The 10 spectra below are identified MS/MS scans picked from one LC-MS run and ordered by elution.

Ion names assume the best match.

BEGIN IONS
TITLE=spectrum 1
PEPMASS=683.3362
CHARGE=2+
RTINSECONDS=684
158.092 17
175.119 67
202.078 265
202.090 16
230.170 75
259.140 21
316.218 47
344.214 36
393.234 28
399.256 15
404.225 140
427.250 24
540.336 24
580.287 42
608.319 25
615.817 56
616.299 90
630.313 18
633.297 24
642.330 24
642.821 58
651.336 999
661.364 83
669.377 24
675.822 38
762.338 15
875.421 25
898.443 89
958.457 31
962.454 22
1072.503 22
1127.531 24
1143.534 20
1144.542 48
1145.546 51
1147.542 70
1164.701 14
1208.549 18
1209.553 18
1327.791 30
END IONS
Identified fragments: 158.09 = y1-NH3; 175.12 = y1; 230.17 = intact tag; 259.14 = y2-NH3; 316.22 = a1; 344.21 = b1; 404.23 = y3; 427.25 = b2-CH4SO; 540.34 = b3-CH4SO; 633.30 = y5; 651.34 = precursor-CH4SO^2; 669.38 = b4-CH4SO; 762.34 = y6; 875.42 = y7; 898.44 = b6-CH4SO; 958.46 = y8-CH4SO; 962.45 = b6; 1072.50 = b7-H2O
Peptide: (tmt)-NM(ox)LENDQTR [confident, 99%]
Theoretical neutral mass: 1364.6557 Da
Share of listed intensity explained: 62%
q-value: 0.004
Order not shown by the fragments: N5-D6, Q7-T8

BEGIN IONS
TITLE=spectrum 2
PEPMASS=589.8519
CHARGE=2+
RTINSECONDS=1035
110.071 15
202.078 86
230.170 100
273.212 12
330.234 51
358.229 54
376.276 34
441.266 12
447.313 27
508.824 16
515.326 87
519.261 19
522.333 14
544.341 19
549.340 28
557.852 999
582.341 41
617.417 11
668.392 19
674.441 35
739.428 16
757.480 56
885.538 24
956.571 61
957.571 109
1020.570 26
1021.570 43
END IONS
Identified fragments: 230.17 = intact tag; 330.23 = a1; 358.23 = b1; 376.28 = y1; 441.27 = b2-CH4SO; 447.31 = y2; 557.85 = precursor-CH4SO^2; 617.42 = y4; 668.39 = b5-CH4SO; 674.44 = y5; 739.43 = b6-CH4SO; 757.48 = y6-CH4SO
Peptide: (tmt)-QM(ox)GGLAK(tmt) [fairly confident, 90%]
Theoretical neutral mass: 1177.6895 Da
Share of listed intensity explained: 70%
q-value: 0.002
Order not shown by the fragments: G4-L5

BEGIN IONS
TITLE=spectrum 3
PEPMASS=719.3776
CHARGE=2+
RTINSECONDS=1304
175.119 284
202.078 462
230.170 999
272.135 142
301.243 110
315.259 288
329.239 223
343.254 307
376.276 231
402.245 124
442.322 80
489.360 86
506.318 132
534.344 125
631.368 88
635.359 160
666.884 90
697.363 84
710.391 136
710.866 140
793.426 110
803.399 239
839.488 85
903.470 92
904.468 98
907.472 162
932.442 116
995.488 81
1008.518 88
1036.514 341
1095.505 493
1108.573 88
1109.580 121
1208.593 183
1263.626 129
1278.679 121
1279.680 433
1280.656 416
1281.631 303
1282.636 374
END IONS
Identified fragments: 175.12 = y1; 230.17 = intact tag; 272.14 = y2-NH3; 315.26 = a1; 343.25 = b1; 402.25 = y3; 506.32 = b2; 635.36 = b3; 710.87 = precursor-NH3^2; 793.43 = b5; 803.40 = y7; 907.47 = b6; 932.44 = y8; 1008.52 = a7; 1036.51 = b7; 1095.51 = y9
Peptide: (tmt)-IYEGTNEINR [confident, 99%]
Theoretical neutral mass: 1436.7462 Da
Share of listed intensity explained: 49%
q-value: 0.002
Order not shown by the fragments: G4-T5, I8-N9

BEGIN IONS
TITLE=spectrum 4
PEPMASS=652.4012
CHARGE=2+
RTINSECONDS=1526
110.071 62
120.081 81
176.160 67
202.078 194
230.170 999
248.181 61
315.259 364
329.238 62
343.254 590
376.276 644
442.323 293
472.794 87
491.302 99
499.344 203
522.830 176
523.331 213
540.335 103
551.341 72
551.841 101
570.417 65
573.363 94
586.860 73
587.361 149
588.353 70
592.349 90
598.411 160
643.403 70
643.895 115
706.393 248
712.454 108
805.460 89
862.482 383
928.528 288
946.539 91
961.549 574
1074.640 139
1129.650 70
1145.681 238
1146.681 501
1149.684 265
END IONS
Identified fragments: 230.17 = intact tag; 315.26 = a1; 343.25 = b1; 376.28 = y1; 442.32 = b2; 491.30 = y2; 499.34 = b3; 570.42 = a4; 592.35 = y3; 598.41 = b4; 643.40 = precursor-H2O^2; 706.39 = y4; 712.45 = b5; 805.46 = y5; 862.48 = y6; 928.53 = b7; 961.55 = y7
Peptide: (tmt)-IVGVNTDK(tmt) [confident, 99%]
Theoretical neutral mass: 1302.7913 Da
Share of listed intensity explained: 63%
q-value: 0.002
Order not shown by the fragments: none

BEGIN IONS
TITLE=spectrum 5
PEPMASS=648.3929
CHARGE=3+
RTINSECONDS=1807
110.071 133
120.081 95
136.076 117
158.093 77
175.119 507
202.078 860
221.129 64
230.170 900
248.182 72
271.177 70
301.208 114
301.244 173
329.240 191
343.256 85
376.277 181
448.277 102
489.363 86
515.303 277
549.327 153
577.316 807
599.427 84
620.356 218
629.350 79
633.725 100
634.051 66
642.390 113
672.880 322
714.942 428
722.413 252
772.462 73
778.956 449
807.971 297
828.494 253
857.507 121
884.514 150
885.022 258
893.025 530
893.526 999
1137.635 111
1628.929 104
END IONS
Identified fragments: 158.09 = y1-NH3; 175.12 = y1; 230.17 = intact tag; 271.18 = y2-NH3; 301.24 = a1; 329.24 = b1; 515.30 = b3; 599.43 = y5; 629.35 = b4; 642.39 = precursor-H2O^3; 672.88 = b9^2; 714.94 = y11^2; 722.41 = b10^2; 772.46 = y12^2; 778.96 = b11^2; 807.97 = y13^2; 828.49 = b12^2; 885.02 = b13^2
Peptide: (tmt)-VADNTGAK(tmt)EVLVIR [confident, 99%]
Theoretical neutral mass: 1942.1617 Da
Share of listed intensity explained: 48%
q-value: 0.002
Order not shown by the fragments: T5-E9

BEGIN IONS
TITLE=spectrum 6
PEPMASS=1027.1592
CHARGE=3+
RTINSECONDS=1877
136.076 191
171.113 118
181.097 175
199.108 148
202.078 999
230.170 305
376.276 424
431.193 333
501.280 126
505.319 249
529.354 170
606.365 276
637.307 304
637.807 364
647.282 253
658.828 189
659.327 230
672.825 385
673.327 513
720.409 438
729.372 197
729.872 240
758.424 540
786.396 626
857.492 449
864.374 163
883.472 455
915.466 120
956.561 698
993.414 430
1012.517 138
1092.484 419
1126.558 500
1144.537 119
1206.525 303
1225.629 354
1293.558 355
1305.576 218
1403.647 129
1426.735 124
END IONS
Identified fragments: 136.08 = immonium Y; 171.11 = int PT-CO; 181.10 = int PT-H2O; 199.11 = int PT; 230.17 = intact tag; 376.28 = y1; 505.32 = y2; 606.37 = y3; 720.41 = y4; 786.40 = y11-NH3^2; 864.37 = b6; 883.47 = y5; 993.41 = b7; 1012.52 = y6; 1092.48 = b8; 1126.56 = y7; 1206.53 = b9; 1225.63 = y8; 1293.56 = b10
Peptide: (tmt)-NM(ox)GSNDEVNSPTYSIVNEYNTEK(tmt) [confident, 99%]
Theoretical neutral mass: 3078.4494 Da
Share of listed intensity explained: 48%
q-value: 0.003
Order not shown by the fragments: N1-D6, P11-I15

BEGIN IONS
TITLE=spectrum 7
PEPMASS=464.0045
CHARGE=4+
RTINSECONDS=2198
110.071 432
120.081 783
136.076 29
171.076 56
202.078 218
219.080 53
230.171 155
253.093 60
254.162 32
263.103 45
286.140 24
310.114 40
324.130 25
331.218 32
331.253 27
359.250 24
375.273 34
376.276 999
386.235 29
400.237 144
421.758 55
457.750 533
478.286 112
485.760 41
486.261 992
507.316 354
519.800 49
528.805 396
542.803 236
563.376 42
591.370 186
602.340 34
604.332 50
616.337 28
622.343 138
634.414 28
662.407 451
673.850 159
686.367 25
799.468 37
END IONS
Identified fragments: 110.07 = immonium H; 120.08 = immonium F; 230.17 = intact tag; 253.09 = int HD; 254.16 = y2^2; 263.10 = int FD; 286.14 = int DGL; 310.11 = int HDG; 324.13 = int AHD; 331.22 = b1; 359.25 = y1-NH3; 376.28 = y1; 400.24 = b5^2; 457.75 = b6^2; 478.29 = b2; 486.26 = b7^2; 507.32 = y2; 542.80 = b8^2; 563.38 = a3; 591.37 = b3; 604.33 = y3-H2O; 616.34 = b9^2; 622.34 = y3; 634.41 = a4; 662.41 = b4; 673.85 = b10^2; 799.47 = b5
Peptide: (tmt)-TFIAHDGLFDMK(tmt) [confident, 99%]
Theoretical neutral mass: 1851.9959 Da
Share of listed intensity explained: 85%
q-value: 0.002
Order not shown by the fragments: none

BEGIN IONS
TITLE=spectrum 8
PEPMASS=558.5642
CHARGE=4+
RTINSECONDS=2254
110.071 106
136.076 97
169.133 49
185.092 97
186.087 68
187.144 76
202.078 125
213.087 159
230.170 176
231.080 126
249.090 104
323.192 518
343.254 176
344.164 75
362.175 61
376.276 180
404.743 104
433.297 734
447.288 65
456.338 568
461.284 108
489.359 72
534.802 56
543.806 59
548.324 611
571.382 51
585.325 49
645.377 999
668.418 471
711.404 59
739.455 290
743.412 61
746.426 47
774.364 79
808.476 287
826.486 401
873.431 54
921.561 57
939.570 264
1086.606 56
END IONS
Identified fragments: 185.09 = int PD-CO; 186.09 = int NA; 213.09 = int PD; 230.17 = intact tag; 231.08 = int M(ox)T-H2O; 249.09 = int M(ox)T; 323.19 = y4^2; 343.25 = b1; 344.16 = int LM(ox)T-H2O; 362.18 = int LM(ox)T; 376.28 = y1; 433.30 = y2; 456.34 = b2; 548.32 = y3; 645.38 = y4; 668.42 = b4; 739.46 = b5; 746.43 = y5; 808.48 = b6-H2O; 826.49 = b6; 921.56 = b7-H2O; 939.57 = b7; 1086.61 = b8
Peptide: (tmt)-LLPDASLM(ox)TINATPDGK(tmt) [confident, 99%]
Theoretical neutral mass: 2230.2285 Da
Share of listed intensity explained: 84%
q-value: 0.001
Order not shown by the fragments: P3-D4, T9-A12

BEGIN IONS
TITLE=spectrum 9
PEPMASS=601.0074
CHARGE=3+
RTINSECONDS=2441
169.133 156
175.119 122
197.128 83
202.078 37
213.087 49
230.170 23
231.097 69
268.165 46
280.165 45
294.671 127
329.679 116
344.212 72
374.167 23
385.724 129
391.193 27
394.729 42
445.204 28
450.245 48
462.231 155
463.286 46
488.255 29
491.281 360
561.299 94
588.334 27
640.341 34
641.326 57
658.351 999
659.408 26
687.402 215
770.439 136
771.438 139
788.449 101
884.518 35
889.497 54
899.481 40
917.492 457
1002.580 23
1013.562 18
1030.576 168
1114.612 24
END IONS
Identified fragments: 169.13 = int PV-CO; 175.12 = y1; 197.13 = int PV; 213.09 = int TE-H2O; 230.17 = intact tag; 231.10 = int TE; 268.17 = int PVA; 329.68 = y6^2; 344.21 = b1; 374.17 = y3-NH3; 391.19 = y3; 445.20 = y4-NH3; 462.23 = y4; 463.29 = a2; 491.28 = b2; 561.30 = y5; 588.33 = b3; 640.34 = y6-H2O; 641.33 = y6-NH3; 658.35 = y6; 659.41 = a4; 687.40 = b4; 770.44 = b5-H2O; 771.44 = y7; 788.45 = b5; 884.52 = y8; 889.50 = a6; 899.48 = b6-H2O; 917.49 = b6; 1002.58 = a7; 1013.56 = y9; 1030.58 = b7; 1114.61 = y10
Peptide: (tmt)-NFPVTELIPVASER [confident, 99%]
Theoretical neutral mass: 1799.9984 Da
Share of listed intensity explained: 90%
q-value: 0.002
Order not shown by the fragments: S12-E13

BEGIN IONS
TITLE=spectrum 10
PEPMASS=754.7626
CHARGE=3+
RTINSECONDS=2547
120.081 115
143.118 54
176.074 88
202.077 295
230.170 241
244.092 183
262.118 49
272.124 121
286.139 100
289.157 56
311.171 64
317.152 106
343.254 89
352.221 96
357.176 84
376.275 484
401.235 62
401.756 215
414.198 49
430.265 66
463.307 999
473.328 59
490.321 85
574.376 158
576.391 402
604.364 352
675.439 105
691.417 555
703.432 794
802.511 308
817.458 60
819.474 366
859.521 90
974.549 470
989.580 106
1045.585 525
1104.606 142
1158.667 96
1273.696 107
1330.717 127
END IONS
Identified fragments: 120.08 = immonium F; 230.17 = intact tag; 244.09 = int QD; 262.12 = int FN; 272.12 = int VGD; 286.14 = int IDG; 343.25 = b1; 357.18 = int LQD; 376.28 = y1; 401.24 = y5-H2O^2; 414.20 = int DGLQ; 463.31 = y2; 490.32 = b2; 576.39 = y3; 604.36 = b3; 675.44 = a4; 691.42 = y4; 703.43 = b4; 819.47 = y5; 859.52 = b6; 974.55 = b7; 989.58 = y7; 1045.59 = b8; 1104.61 = y8; 1158.67 = b9; 1273.70 = b10; 1330.72 = b11
Peptide: (tmt)-LFNVVGDAIDGLQDISK(tmt) [confident, 99%]
Theoretical neutral mass: 2261.2673 Da
Share of listed intensity explained: 81%
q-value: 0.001
Order not shown by the fragments: V5-G6

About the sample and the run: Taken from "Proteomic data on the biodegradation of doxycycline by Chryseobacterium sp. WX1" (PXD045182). Sample species: Chryseobacterium sp. P567. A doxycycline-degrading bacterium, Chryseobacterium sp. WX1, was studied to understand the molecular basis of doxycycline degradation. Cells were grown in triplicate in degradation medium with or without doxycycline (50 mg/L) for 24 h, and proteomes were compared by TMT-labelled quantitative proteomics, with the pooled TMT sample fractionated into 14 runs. Conditions of this sample: strain: WX1; material: cells; time: 24 h; medium: doxycycline degradation medium. The digesting enzyme was trypsin. Instrument: Orbitrap Exploris 480 (fragmentation by HCD).